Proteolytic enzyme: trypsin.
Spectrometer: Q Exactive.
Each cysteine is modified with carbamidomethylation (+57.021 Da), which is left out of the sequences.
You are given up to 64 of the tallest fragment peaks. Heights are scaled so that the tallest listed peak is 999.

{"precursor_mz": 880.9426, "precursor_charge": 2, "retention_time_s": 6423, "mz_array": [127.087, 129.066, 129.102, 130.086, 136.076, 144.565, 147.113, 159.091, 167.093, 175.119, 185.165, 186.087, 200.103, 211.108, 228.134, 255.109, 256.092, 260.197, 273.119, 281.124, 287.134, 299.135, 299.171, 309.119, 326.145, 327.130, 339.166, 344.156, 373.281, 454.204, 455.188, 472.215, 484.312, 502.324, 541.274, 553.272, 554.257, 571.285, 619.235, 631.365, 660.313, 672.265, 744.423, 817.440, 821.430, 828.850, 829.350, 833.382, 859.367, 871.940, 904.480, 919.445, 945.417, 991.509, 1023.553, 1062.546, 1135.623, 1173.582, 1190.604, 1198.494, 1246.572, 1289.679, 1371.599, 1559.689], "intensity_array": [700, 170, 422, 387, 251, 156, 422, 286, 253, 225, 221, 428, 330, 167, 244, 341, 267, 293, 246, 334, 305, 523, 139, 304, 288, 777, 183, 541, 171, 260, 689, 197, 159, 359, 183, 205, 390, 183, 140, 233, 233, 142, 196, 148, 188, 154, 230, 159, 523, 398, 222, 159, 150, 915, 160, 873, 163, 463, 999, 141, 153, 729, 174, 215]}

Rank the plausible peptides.
  QGSAQVQASSWEELLK	near certain

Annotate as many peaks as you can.
147.11 y1 | 260.20 y2 | 373.28 y3 | 502.32 y4 | 631.37 y5 | 817.44 y6 | 904.48 y7 | 991.51 y8 | 1062.55 y9 | 1190.60 y10 | 1289.68 y11 | 186.09 b2 | 273.12 b3 | 344.16 b4 | 472.22 b5 | 571.29 b6 | 129.10 y1-H2O | 130.09 y1-NH3 | 484.31 y4-H2O | 1173.58 y10-NH3 | 255.11 b3-H2O | 256.09 b3-NH3 | 326.15 b4-H2O | 327.13 b4-NH3 | 454.20 b5-H2O | 455.19 b5-NH3 | 553.27 b6-H2O | 554.26 b6-NH3 | 871.94 precursor-H2O²⁺ | 200.10 internal AQ | 228.13 internal QV | 287.13 internal SAQ | 299.17 internal AQV | 159.09 Imm-W

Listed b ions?
b2, b3, b4, b5 and b6.

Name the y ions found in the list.
y1, y2, y3, y4, y5, y6, y7, y8, y9, y10 and y11.

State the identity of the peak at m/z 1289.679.
The identity of the m/z 1289.679 peak is y11: the last 11 residues (VQASSWEELLK), charge 1+.

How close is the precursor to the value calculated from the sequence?
The computed m/z is 880.9443; the error is therefore -1.9 ppm.